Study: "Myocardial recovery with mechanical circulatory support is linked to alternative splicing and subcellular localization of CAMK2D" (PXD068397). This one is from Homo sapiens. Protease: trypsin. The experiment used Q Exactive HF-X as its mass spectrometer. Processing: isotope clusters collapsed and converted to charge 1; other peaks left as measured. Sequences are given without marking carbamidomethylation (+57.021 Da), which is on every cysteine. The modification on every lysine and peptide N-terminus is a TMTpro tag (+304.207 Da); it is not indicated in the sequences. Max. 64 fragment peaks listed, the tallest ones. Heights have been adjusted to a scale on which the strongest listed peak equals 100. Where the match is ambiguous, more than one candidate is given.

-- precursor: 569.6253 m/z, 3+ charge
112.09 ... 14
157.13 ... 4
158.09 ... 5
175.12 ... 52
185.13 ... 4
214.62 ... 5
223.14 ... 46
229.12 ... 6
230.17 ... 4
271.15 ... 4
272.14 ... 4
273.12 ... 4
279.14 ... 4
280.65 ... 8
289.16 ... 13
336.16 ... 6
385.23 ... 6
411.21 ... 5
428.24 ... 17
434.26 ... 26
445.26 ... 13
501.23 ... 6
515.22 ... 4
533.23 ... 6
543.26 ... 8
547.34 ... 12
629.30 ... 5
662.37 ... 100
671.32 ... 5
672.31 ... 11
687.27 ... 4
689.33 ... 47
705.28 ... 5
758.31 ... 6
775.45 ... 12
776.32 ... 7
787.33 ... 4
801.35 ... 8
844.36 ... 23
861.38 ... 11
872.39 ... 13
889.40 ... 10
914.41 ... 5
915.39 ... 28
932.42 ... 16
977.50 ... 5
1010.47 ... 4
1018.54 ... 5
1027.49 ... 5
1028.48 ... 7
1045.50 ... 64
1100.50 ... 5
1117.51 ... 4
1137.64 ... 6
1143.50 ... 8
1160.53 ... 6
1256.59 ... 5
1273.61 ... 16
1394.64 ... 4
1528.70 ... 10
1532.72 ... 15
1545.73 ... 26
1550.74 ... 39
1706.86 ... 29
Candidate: ELDIAGDEDNRR
Confidence: 0.99
Chemical formula: C63[13C]7H116N20[15N]2O27
Calculated mass: 1705.8556 Da
Intensity explained: 74%
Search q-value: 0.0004
Taxon: Homo sapiens
Measured neutral mass: 1705.854 Da
Assigned peaks:
m/z 112.09: immonium R-NH3
m/z 157.13: internal-IA-CO
m/z 158.09: y1-NH3
m/z 175.12: y1
m/z 185.13: internal-IA
m/z 214.62: y3-NH3 2+
m/z 223.14: y3 2+
m/z 229.12: internal-LD
m/z 271.15: internal-NR
m/z 272.14: y4-NH3 2+
m/z 280.65: y4 2+
m/z 336.16: y5-H2O 2+
m/z 428.24: y3-NH3
m/z 434.26: b1
m/z 445.26: y3
m/z 515.22: internal-EDNR
m/z 543.26: y4-NH3
m/z 547.34: b2
m/z 662.37: b3
m/z 671.32: y5-H2O
m/z 672.31: y5-NH3
m/z 689.33: y5
m/z 775.45: b4
m/z 787.33: y6-NH3
m/z 844.36: y7-NH3
m/z 861.38: y7
m/z 914.41: y8-H2O
m/z 915.39: y8-NH3
m/z 932.42: y8
m/z 1018.54: b7
m/z 1027.49: y9-H2O
m/z 1028.48: y9-NH3
m/z 1045.50: y9
m/z 1143.50: y10-NH3
m/z 1160.53: y10
m/z 1256.59: y11-NH3
m/z 1273.61: y11
m/z 1706.86: parent